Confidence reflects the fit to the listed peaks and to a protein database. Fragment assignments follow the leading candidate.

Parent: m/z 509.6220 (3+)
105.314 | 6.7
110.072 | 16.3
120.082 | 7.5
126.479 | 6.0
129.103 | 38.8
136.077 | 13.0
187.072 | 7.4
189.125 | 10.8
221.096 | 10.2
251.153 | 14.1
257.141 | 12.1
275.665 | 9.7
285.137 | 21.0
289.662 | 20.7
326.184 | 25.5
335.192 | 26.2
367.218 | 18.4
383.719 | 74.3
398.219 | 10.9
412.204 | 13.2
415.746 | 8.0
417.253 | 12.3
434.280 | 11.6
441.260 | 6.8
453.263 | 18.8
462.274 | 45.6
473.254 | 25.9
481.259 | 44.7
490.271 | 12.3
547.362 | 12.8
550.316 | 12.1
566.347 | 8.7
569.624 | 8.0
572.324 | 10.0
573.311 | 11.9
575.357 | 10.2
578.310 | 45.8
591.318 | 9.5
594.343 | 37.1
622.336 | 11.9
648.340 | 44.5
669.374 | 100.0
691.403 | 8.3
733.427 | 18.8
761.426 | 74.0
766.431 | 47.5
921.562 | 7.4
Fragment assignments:
| m/z | ion |
|---|---|
| 110.07 | imm H |
| 120.08 | imm F |
| 136.08 | imm Y |
| 187.07 | b2 |
| 189.13 | y2 |
| 221.10 | internal YG |
| 251.15 | internal HI |
| 257.14 | internal FH-CO |
| 285.14 | internal FH |
| 326.18 | y3 |
| 335.19 | y6(2+) |
| 383.72 | y7(2+) |
| 398.22 | internal FHI |
| 462.27 | internal LKYG |
| 473.25 | y4 |
| 481.26 | internal PVFH |
| 572.32 | y5 |
| 573.31 | b5-H2O |
| 578.31 | internal PPVFH |
| 591.32 | b5 |
| 594.34 | internal PVFHI |
| 648.34 | b6 |
| 669.37 | y6 |
| 733.43 | a7 |
| 761.43 | b7 |
| 766.43 | y7 |
Peptide: ADLKYGLPPVFHIG
Conf.: 99%
Molecular formula: C74H111N17O18
Error: +9.7 ppm
Share of listed intensity explained: 74%
Backbone bonds with an ion: 9 of 13
Source protein: Carbon monoxide dehydrogenase (SAMN02745219_00981, A0A1M6DNC7)
Measured neutral mass: 1525.844 Da
Termini: one end was not made by the enzyme
Order taken from the database: A1-D2, L3-Y5, I13-G14

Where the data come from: organism=Desulfofundulus sp. TPOSR. The sample: strain: TPOSR (DSM 110707); genome: GCF_011393055.1; material: cells; time: mid-exponential phase. Cleavage enzyme: trypsin. Measured on Orbitrap Exploris 480 (HCD).